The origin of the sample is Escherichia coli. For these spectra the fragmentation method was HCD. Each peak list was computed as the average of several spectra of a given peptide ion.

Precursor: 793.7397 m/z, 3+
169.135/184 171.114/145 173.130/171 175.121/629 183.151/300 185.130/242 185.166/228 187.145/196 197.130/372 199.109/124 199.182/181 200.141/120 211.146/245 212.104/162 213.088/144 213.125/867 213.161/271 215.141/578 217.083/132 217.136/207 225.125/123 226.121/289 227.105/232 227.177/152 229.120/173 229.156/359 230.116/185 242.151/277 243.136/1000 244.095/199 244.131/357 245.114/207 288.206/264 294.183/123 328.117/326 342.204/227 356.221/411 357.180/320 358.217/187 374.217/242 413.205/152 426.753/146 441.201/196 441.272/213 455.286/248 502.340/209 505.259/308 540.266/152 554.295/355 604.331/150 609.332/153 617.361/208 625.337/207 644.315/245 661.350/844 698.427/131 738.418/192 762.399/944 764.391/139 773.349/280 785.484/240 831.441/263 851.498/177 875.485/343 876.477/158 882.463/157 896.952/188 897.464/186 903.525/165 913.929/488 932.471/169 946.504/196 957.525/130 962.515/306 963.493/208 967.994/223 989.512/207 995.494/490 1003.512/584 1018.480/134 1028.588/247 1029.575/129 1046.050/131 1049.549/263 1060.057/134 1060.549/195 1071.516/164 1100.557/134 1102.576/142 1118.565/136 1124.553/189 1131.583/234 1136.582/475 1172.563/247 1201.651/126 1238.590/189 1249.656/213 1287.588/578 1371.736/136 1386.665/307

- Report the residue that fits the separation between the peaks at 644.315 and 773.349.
  A gap of 129.034 fits glutamate (E), residue mass 129.043.

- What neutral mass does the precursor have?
  2378.197 Da, which is the difference m/z − 1.00728 multiplied by 3.

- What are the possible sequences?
  - LQDMGVEPFLLSSSLTGVMAQR	99%

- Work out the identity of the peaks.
  175.121 = y(1), 225.125 = b(2)-17, 242.151 = b(2), 357.180 = b(3), 358.217 = int. PFL, 374.217 = y(3), 505.259 = y(4), 604.331 = y(5), 625.337 = y(12)(2+), 644.315 = b(6), 661.350 = y(6), 762.399 = y(7), 773.349 = b(7), 875.485 = y(8), 876.477 = y(8) isotope, 946.504 = y(18)(2+), 962.515 = y(9), 1003.512 = y(19)-17(2+), 1049.549 = y(10), 1118.565 = y(11)-18, 1136.582 = y(11), 1249.656 = y(12)

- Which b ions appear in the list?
  b2, b3, b6 and b7.

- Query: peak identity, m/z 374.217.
  The ion at m/z 374.217 is y(3), corresponding to the last 3 residues (AQR), charge 1+.